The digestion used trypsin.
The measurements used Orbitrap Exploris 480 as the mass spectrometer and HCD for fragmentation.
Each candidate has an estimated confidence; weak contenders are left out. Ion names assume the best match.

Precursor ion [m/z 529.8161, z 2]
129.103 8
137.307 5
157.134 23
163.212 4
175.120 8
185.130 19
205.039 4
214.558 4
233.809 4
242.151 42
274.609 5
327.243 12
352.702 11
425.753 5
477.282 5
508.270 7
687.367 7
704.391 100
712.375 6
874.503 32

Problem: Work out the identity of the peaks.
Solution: y1 at 175.120, y3 at 508.270, y5 at 704.391, y5²⁺ at 352.702, y7 at 874.503, b2 at 185.130, b3 at 242.151, y5-NH3 at 687.367, a2 at 157.134

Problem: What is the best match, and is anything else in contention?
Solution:
* ALGLPVFWR (prob. 95%)

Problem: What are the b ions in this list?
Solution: b2 and b3.

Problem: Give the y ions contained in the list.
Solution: y1, y3, y5 and y7.